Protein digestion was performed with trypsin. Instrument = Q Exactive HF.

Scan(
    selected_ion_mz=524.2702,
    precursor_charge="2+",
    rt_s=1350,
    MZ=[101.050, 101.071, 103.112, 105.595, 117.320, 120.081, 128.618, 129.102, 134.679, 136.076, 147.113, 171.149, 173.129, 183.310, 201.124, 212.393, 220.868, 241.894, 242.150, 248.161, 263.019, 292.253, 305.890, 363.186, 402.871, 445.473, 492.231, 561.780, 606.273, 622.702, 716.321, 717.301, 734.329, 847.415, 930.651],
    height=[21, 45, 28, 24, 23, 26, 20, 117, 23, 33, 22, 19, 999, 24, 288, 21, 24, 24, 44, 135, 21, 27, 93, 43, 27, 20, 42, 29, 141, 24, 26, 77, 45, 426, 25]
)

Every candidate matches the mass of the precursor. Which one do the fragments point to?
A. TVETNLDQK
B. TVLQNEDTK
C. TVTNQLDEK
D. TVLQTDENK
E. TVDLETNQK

The answer is B.

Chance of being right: 0.99
Ion assignments:
- y1+, 147.113
- y2+, 248.161
- y3+, 363.186
- y4+, 492.231
- y5+, 606.273
- y6+, 734.329
- y7+, 847.415
- b2+, 201.124
- y1-H2O+, 129.102
- y6-H2O+, 716.321
- y6-NH3+, 717.301
- a2+, 173.129
- LQ internal, 242.150
- imm. Q, 101.071